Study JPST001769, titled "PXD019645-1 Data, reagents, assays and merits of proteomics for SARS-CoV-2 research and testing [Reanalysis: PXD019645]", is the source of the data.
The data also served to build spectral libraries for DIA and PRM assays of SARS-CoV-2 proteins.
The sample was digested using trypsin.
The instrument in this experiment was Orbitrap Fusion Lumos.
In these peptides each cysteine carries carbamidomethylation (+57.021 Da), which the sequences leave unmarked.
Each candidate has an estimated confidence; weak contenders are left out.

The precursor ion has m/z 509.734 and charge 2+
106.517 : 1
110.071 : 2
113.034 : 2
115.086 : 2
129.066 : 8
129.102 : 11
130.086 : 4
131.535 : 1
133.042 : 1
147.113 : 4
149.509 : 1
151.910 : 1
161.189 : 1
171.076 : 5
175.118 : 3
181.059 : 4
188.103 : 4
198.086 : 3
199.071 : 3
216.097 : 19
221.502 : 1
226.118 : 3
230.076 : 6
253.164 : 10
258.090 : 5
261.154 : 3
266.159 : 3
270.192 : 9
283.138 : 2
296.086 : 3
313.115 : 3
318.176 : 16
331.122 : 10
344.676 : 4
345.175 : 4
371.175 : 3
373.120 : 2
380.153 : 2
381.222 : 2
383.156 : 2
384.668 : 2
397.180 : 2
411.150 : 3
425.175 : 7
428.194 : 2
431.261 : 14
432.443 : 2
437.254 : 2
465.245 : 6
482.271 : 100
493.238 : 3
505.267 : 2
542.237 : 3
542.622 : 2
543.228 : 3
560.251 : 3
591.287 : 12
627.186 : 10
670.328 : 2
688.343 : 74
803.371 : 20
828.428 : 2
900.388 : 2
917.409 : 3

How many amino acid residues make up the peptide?
It has 9 residues.

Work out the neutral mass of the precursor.
1017.453 Da, from (m/z − 1.00728) × 2.

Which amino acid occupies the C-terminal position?
K, lysine.

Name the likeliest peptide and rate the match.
{"TNDPCLGNK": "99%"}

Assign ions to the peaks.
129.102: y1-H2O, 130.086: y1-NH3, 133.042: immonium C(cam), 147.113: y1, 188.103: a2, 198.086: b2-H2O, 199.071: b2-NH3, 216.097: b2, 230.076: int. ND, 258.090: int. PC, 261.154: y2, 313.115: b3-H2O, 318.176: y3, 331.122: b3, 344.676: y6++, 371.175: int. PCL, 411.150: b4-NH3, 428.194: int. PCLG, 431.261: y4, 542.237: int. PCLGN, 591.287: y5, 688.343: y6, 803.371: y7, 900.388: y8-NH3, 917.409: y8

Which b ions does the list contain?
b2 and b3.

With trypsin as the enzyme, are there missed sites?
None were missed.

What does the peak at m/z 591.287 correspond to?
The peak at m/z 591.287 belongs to y5, i.e. the last 5 residues (CLGNK), charge 1+.

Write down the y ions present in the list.
y1, y2, y3, y4, y5, y6, y7 and y8.